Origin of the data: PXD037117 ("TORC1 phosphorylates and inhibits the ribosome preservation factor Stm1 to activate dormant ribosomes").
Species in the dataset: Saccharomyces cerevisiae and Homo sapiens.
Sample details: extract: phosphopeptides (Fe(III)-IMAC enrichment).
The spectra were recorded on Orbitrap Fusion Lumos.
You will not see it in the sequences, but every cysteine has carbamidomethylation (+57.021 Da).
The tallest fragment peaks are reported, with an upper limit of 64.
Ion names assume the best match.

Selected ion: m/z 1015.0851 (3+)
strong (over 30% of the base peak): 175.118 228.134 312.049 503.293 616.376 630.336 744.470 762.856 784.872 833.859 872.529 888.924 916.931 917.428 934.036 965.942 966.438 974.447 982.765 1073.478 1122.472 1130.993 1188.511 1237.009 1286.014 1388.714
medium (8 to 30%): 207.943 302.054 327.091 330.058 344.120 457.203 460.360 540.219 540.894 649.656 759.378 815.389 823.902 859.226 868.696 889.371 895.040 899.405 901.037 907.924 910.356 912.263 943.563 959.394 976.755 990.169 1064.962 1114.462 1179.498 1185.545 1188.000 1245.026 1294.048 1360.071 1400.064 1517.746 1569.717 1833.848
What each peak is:
175.118: y1
228.134: b2
344.120: int(NND)
457.203: b4
503.293: y4
616.376: y5
630.336: y11 2+
744.470: y6
759.378: y13 2+
815.389: y14-NH3 2+
823.902: y14 2+
872.529: y7
907.924: y16-H2O 2+
916.931: y16 2+
917.428: y16 2+ 13C
943.563: y8
965.942: y17-NH3 2+
966.438: y17-NH3 2+ 13C
974.447: y17 2+
1064.962: y18 2+
1073.478: y19-H3PO4 2+
1122.472: y19 2+
1130.993: y20-H3PO4 2+
1188.000: y21-H3PO4 2+
1188.511: y21-H3PO4 2+ 13C
1237.009: y21 2+
1245.026: y22-H3PO4 2+
1388.714: y12
1517.746: y13
Top candidate: INNDNNDDT(+79.97)DGEEEEDNSAQKLTNLR - 99%
Mods: phosphorylation on T9
Calculated mass: 3042.2324 Da
Error: +0.4 ppm
Matched intensity: 54%
Bonds covered: 17 of 25
Measured neutral mass: 3042.233 Da